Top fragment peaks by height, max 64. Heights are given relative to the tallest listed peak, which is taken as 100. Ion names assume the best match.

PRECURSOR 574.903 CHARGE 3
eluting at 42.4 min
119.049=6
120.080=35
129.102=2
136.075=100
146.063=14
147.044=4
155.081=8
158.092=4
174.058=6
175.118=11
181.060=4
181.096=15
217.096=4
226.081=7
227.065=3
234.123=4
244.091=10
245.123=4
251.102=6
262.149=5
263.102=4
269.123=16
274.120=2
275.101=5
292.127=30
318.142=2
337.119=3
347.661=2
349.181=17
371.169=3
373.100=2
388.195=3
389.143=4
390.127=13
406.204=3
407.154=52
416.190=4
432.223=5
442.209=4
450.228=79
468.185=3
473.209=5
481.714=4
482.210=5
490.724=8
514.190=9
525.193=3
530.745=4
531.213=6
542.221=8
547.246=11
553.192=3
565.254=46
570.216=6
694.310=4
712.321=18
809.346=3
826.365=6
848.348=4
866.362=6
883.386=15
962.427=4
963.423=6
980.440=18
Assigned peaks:
- 120.080: F immonium
- 136.075: Y immonium
- 146.063: a1
- 155.081: int(PG)
- 158.092: y1-NH3
- 174.058: b1
- 175.118: y1
- 244.091: int(QD)
- 245.123: y2-NH3
- 262.149: y2
- 263.102: int(FD)
- 269.123: int(PGN)
- 292.127: int(YQ)
- 318.142: int(YPG)
- 337.119: b2
- 347.661: y6-H2O^2
- 349.181: y3
- 407.154: int(YQD)
- 416.190: int(PGNF)
- 450.228: y4
- 481.714: y9-H2O^2
- 482.210: y9-NH3^2
- 490.724: y9^2
- 531.213: int(PGNFD)
- 547.246: y5-H2O
- 565.254: y5
- 570.216: int(YQDY)
- 694.310: y6-H2O
- 712.321: y6
- 826.365: y7
- 866.362: y8-NH3
- 883.386: y8
- 962.427: y9-H2O
- 980.440: y9
Proposed sequence: [Acetyl]-MYQDYPGNFDTSSR
Reliability: 99%
Competing matches: none
Molecular formula: C74H103N19O27S | Share of listed intensity explained: 79% | Protein: Fos-related antigen 2 (FOSL2, P15408) | Order taken from the database: Q3-Y5

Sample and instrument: The origin of the sample is Homo sapiens. The proteins underwent trypsin digestion. Precursors were fragmented using HCD.